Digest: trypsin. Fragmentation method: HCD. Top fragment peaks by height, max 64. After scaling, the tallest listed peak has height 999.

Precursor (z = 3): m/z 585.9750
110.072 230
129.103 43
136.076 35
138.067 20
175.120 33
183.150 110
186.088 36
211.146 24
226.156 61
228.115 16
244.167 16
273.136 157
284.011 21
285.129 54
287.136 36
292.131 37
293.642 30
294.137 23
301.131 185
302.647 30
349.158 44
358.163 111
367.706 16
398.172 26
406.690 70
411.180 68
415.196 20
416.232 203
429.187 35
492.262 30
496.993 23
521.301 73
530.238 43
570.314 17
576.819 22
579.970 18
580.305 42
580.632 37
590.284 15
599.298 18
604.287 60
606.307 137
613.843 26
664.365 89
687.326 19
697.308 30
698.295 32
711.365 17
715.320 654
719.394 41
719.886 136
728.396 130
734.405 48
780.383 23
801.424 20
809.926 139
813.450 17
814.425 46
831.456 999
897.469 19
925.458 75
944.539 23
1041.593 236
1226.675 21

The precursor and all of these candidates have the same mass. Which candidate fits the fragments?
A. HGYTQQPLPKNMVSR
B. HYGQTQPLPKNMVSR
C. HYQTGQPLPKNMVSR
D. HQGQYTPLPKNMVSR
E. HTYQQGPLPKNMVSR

(C)

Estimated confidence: 99%
Ion assignments: 175.120 y1, 492.262 y4, 606.307 y5, 734.405 y6, 367.706 y6(2+), 831.456 y7, 416.232 y7(2+), 944.539 y8, 1041.593 y9, 521.301 y9(2+), 1226.675 y11, 613.843 y11(2+), 664.365 y12(2+), 728.396 y13(2+), 809.926 y14(2+), 301.131 b2, 429.187 b3, 530.238 b4, 294.137 b5(2+), 715.320 b6, 358.163 b6(2+), 406.690 b7(2+), 925.458 b8, 813.450 y7-H2O, 814.425 y7-NH3, 576.819 y10-NH3(2+), 719.394 y13-H2O(2+), 719.886 y13-NH3(2+), 411.180 b3-H2O, 285.129 b5-H2O(2+), 697.308 b6-H2O, 698.295 b6-NH3, 349.158 b6-H2O(2+), 273.136 a2, 687.326 a6, 897.469 a8, 579.970 parent-H2O(3+), 183.150 int. PL-CO, 186.088 int. GQ, 211.146 int. PL, 226.156 int. PK, 287.136 int. QTG, 292.131 int. YQ, 415.196 int. QTGQ, 570.314 int. PKNMV, 110.072 immonium H, 136.076 immonium Y